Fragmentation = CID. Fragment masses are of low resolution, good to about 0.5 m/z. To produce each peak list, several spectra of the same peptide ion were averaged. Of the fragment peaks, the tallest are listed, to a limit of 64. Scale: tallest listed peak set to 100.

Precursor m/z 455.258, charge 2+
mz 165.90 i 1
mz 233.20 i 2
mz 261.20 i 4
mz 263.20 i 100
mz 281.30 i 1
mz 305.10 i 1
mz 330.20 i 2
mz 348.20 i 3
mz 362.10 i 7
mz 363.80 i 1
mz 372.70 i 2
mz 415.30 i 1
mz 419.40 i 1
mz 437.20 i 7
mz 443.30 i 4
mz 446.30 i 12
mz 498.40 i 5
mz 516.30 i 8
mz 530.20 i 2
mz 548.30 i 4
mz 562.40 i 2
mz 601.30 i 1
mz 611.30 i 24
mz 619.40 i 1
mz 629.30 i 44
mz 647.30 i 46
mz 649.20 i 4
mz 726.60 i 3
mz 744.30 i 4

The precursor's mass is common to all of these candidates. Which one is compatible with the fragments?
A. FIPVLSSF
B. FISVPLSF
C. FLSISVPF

C, i.e. FLSISVPF.

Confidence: confident
Marked peaks:
- 263.20: y2
- 647.30: b6
- 629.30: b6-H2O
- 446.30: p-H2O++
- 362.10: y3
- 548.30: b5
- 261.20: b2
- 443.30: b4-H2O
- 649.20: y6
- 348.20: b3
- 562.40: y5
- 530.20: b5-H2O
- 233.20: a2
- 330.20: b3-H2O